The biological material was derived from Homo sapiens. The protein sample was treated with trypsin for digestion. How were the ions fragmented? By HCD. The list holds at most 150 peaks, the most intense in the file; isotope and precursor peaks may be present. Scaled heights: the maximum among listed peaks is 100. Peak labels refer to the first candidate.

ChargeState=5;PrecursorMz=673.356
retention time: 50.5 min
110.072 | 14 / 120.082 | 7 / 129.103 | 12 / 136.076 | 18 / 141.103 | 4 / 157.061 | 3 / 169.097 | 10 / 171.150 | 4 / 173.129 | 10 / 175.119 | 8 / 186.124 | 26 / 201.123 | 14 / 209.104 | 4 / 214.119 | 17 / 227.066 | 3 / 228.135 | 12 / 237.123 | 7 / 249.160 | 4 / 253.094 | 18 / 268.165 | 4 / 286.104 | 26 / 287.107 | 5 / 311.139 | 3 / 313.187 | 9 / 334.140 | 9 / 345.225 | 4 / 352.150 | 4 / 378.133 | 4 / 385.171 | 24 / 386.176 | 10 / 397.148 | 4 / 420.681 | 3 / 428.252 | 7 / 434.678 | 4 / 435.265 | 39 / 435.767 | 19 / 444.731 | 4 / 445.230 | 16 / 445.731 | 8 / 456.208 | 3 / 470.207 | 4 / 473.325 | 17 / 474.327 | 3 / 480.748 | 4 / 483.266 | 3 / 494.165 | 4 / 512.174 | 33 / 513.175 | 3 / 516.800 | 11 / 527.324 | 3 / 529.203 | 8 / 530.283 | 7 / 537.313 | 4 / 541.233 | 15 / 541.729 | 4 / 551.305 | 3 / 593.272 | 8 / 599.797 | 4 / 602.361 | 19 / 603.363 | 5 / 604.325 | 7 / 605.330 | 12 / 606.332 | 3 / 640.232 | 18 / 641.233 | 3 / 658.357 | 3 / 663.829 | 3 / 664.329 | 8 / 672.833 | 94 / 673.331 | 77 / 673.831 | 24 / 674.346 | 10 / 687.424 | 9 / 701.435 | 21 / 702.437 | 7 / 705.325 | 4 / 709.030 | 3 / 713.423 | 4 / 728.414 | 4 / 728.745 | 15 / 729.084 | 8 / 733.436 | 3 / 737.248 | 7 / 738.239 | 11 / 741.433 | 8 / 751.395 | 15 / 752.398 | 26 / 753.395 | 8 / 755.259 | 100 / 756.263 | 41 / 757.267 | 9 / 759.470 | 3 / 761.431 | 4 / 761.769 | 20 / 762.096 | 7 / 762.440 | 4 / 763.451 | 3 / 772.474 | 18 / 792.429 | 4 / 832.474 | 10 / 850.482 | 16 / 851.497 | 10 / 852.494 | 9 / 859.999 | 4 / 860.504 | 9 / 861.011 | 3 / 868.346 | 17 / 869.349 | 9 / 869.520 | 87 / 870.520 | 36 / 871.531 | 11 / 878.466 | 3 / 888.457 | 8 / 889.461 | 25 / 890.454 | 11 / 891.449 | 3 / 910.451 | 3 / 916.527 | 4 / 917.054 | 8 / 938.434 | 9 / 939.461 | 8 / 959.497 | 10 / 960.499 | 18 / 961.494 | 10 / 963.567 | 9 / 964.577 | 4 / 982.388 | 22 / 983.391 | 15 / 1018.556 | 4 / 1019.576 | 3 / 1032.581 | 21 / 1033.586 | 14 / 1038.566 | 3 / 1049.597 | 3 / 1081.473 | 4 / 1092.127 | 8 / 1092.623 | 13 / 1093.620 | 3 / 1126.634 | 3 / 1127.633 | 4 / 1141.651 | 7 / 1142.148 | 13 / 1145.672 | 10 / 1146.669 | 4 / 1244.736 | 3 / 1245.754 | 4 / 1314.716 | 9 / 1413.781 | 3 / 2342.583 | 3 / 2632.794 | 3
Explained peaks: y4 at 473.325 | y5 at 602.361 | y6 at 701.435 | y7 at 772.474 | y8 at 869.520 | y8++ at 435.265 | y9 at 1032.581 | y9++ at 516.800 | y10 at 1145.672 | y11 at 1244.736 | y15++ at 859.999 | y19++ at 1092.127 | y19+++ at 728.414 | y20++ at 1141.651 | y20+++ at 761.431 | y22+++ at 832.474 | b2 at 253.094 | b4 at 397.148 | b5 at 512.174 | b6 at 640.232 | b7 at 755.259 | b7++ at 378.133 | b8 at 868.346 | b8++ at 434.678 | b9 at 982.388 | b10 at 1081.473 | b10++ at 541.233 | y1-H2O at 129.103 | b5-H2O at 494.165 | b7-H2O at 737.248 | b7-NH3 at 738.239 | internal PA-CO at 141.103 | internal PA at 169.097 | internal IS-CO at 173.129 | internal NV-CO at 186.124 | internal IS at 201.123 | internal NV at 214.119 | internal IN at 228.135 | internal PAV at 268.165 | internal NVV at 313.187 | internal STY-H2O at 334.140 | internal STY at 352.150 | immonium H at 110.072 | immonium Y at 136.076 | y8++ 13C at 435.767 | y4 13C at 474.327 | b5 13C at 513.175 | b10++ 13C at 541.729 | y5 13C at 603.363 | b6 13C at 641.233 | y6 13C at 702.437 | b7 13C at 756.263 | b7 13C2 at 757.267 | b8 13C at 869.349 | y8 13C at 870.520 | y8 13C2 at 871.531 | b9 13C at 983.391 | y9 13C at 1033.586 | y19++ 13C at 1092.623 | y20++ 13C at 1142.148 | y10 13C at 1146.669
Rank 1: HDSGDQDINVVSTYISKMKVIYPAVEGRIK, very strong, 99%
Modified residues: none; Elemental formula: C148H240N40O47S; Theoretical neutral mass: 3361.7340 Da; Share of listed intensity explained: 53%; Species: Homo sapiens